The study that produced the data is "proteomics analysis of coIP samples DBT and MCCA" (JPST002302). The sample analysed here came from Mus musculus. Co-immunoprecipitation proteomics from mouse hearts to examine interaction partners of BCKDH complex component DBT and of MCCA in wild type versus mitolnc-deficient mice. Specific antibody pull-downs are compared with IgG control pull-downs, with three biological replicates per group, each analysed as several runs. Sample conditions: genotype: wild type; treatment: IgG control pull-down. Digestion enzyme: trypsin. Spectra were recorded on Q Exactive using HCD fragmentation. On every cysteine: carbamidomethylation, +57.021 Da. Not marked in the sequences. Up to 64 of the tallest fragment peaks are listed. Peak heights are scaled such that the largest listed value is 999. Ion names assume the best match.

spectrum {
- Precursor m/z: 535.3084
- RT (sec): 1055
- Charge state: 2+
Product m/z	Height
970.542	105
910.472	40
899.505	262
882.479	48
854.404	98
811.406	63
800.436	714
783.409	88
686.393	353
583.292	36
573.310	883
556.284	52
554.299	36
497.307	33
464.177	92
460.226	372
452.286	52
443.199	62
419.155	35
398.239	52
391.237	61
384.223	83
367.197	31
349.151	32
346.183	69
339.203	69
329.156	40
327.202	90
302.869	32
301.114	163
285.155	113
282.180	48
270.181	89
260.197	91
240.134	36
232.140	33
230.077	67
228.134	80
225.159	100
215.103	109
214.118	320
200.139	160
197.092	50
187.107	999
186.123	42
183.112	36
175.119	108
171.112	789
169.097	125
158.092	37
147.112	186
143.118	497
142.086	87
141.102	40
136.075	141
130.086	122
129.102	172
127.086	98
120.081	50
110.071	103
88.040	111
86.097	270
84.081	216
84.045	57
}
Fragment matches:
m/z 175.119: y1
m/z 232.140: y2
m/z 346.183: y3
m/z 460.226: y4
m/z 573.310: y5
m/z 686.393: y6
m/z 800.436: y7
m/z 899.505: y8
m/z 970.542: y9
m/z 171.112: b2
m/z 270.181: b3
m/z 384.223: b4
m/z 497.307: b5
m/z 158.092: y1-17
m/z 329.156: y3-17
m/z 443.199: y4-17
m/z 556.284: y5-17
m/z 783.409: y7-17
m/z 882.479: y8-17
m/z 367.197: b4-17
m/z 143.118: a2
m/z 186.123: internal-VN-28
m/z 200.139: internal-NI-28
m/z 214.118: internal-VN
m/z 228.134: internal-NI
m/z 285.155: internal-AVN
m/z 327.202: internal-VNI
m/z 398.239: internal-AVNI
m/z 86.097: imm L/I
Sequence: VAVNILNNGR, probability 99%
Modified residues: none; Chemical formula: C45H80N16O14; Monoisotopic mass: 1068.6040 Da; Mass error: -1.6 ppm; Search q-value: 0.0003; Protein match: Very long-chain specific acyl-CoA dehydrogenase, mitochondrial (Acadvl, P50544); Species: Mus musculus; Measured neutral mass: 1068.602 Da; Stretches of unproven order: none